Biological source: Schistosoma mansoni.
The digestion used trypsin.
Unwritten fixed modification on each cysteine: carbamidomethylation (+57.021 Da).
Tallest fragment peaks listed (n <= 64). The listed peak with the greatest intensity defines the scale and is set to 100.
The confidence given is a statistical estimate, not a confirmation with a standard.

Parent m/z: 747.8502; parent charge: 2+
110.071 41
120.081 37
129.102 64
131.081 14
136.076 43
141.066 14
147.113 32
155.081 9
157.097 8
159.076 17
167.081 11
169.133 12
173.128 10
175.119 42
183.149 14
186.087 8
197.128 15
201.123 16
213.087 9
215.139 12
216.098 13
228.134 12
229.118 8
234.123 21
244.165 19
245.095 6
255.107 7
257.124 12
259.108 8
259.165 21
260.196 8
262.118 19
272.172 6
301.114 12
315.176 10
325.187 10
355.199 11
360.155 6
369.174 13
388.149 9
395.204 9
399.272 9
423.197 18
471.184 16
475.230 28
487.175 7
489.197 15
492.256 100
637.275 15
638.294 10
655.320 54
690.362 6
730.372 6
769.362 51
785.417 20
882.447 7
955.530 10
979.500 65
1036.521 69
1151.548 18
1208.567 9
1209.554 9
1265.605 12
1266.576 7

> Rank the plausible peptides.
ASAGGDGPLNYPGYR
How sure: 99%
Other contenders: none close

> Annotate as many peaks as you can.
- y4, 492.256
- y9, 1036.521
- y8, 979.500
- y5, 655.320
- y6, 769.362
- imm. Y, 136.076
- y1, 175.119
- y4-17, 475.230
- y10, 1151.548
- b2, 159.076
- b2-18, 141.066
- a2, 131.081
- int SAG, 216.098
- int LN, 228.134
- int AGGD, 301.114
- int PLN, 325.187
- y5-17, 638.294
- y3, 395.204
- int GP, 155.081
- y11, 1208.567
- int AGG, 186.087
- y7, 882.447

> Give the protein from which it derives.
Putative microtubule-associated protein (A0A3Q0KMF1), residues 961 to 975; number of other genes with the same peptide: 1.

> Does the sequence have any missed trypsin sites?
No, none.

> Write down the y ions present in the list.
y1, y3, y4, y5, y6, y7, y8, y9, y10 and y11.